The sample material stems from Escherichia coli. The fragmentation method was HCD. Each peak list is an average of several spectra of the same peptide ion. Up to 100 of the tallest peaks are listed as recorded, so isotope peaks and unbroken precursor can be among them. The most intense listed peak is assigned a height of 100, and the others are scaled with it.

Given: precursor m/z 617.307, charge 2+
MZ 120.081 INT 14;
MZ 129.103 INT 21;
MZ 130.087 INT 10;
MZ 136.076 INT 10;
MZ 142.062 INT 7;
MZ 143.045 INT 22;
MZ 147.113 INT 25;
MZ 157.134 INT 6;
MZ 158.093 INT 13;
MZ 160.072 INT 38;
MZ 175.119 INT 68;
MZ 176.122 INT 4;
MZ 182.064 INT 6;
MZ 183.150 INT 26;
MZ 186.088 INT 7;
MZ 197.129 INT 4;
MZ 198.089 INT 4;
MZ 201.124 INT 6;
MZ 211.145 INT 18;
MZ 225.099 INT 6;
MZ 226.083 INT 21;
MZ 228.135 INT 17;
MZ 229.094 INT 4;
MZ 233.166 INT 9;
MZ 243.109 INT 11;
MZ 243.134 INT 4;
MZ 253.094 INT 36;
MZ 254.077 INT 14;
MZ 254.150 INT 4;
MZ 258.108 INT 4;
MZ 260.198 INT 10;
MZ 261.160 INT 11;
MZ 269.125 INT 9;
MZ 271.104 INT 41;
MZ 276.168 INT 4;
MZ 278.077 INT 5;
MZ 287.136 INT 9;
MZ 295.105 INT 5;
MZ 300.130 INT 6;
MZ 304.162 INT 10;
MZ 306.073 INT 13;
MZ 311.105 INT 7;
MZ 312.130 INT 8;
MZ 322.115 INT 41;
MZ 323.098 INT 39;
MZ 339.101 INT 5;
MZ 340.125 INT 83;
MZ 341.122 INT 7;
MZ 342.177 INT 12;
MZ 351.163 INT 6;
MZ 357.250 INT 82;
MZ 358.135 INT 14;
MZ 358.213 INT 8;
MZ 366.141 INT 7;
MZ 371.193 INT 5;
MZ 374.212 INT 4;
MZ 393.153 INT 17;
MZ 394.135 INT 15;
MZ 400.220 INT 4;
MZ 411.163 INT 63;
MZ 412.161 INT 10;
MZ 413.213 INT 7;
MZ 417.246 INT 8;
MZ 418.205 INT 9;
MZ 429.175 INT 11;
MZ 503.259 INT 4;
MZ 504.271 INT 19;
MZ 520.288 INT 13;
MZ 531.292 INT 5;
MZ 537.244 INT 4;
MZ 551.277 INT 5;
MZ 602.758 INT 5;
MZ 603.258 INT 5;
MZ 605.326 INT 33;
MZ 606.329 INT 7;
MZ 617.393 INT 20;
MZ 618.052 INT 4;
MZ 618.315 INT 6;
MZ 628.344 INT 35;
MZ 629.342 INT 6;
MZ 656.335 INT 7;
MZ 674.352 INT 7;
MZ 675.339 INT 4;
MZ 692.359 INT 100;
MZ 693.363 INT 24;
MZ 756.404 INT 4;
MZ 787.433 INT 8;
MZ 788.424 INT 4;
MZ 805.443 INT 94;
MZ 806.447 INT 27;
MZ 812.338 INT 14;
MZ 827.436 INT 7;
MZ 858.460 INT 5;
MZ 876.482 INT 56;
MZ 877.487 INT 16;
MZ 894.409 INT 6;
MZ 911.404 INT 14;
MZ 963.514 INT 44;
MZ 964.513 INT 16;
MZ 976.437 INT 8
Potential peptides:
#1 [Formyl]-NQSALSTSIER, probability 0.99
Chemical formula: C49H84N16O21
Calculated mass: 1232.5997 Da
Share of listed intensity explained: 52%
Bonds covered: 9 of 10
Order not fixed by the main ion series: T7-S8
Ions assigned: 143.045 b1, 158.093 y1-NH3, 175.119 y1, 176.122 y1 isotope, 201.124 int LS, 243.109 a2, 243.134 int IE, 253.094 b2-H2O, 254.077 b2-NH3, 271.104 b2, 287.136 y2-NH3, 304.162 y2, 340.125 b3-H2O, 358.135 b3, 400.220 y3-NH3, 411.163 b4-H2O, 412.161 b4-H2O isotope, 417.246 y3, 429.175 b4, 605.326 y5, 606.329 y5 isotope, 674.352 y6-H2O, 675.339 y6-NH3, 692.359 y6, 693.363 y6 isotope, 787.433 y7-H2O, 788.424 y7-NH3, 805.443 y7, 806.447 y7 isotope, 876.482 y8, 877.487 y8 isotope, 963.514 y9, 964.513 y9 isotope